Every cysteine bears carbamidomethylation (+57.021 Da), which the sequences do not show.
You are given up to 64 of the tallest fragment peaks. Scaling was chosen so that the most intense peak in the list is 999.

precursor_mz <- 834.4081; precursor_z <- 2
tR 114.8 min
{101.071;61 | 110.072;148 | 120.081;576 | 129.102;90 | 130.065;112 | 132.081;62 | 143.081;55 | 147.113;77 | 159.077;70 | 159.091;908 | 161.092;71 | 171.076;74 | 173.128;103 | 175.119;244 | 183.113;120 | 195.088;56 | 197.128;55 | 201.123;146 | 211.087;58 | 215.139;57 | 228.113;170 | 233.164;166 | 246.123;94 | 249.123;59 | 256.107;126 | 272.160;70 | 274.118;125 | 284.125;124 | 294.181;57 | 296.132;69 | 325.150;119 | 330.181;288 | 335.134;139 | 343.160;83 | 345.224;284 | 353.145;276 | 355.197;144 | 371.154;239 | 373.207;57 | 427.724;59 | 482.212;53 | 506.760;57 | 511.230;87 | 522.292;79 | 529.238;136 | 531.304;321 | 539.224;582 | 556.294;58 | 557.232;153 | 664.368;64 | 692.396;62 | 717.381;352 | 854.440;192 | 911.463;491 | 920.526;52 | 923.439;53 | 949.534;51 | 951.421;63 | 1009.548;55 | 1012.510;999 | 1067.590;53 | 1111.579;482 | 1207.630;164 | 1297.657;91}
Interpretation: (pyro)-QATSWVTGHWWGLR
How sure: 0.99
Elemental formula: C79H106N22O19; Calculated mass: 1666.8005 Da; Explained intensity: 67%; Backbone bonds with an ion: 10 of 13; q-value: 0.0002; Measured neutral mass: 1666.802 Da; Residues whose order the peaks leave open: Q1-T3, G12-L13
Peak annotations: 175.119 is y1 | 345.224 is y3 | 531.304 is y4 | 717.381 is y5 | 854.440 is y6 | 911.463 is y7 | 1012.510 is y8 | 506.760 is y8^2 | 1111.579 is y9 | 556.294 is y9^2 | 1297.657 is y10 | 284.125 is b3 | 371.154 is b4 | 557.232 is b5 | 353.145 is b4-H2O | 539.224 is b5-H2O | 343.160 is a4 | 529.238 is a5 | 159.077 is TG internal | 173.128 is VT-CO internal | 183.113 is VT-H2O internal | 195.088 is GH internal | 201.123 is VT internal | 246.123 is SW-CO internal | 256.107 is SW-H2O internal | 274.118 is SW internal | 482.212 is TGHW internal | 101.071 is Q immonium | 110.072 is H immonium | 159.091 is W immonium

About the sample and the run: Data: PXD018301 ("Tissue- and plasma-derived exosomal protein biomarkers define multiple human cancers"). Organisms in this study: Homo sapiens and Mus musculus. Recorded for this sample: strain: Pan02 (pancreatic cancer cell line); material: exosomes from cell culture supernatant; extract: sequential ultracentrifugation, tryptic digest. Digestion: trypsin. Precursors were fragmented using HCD.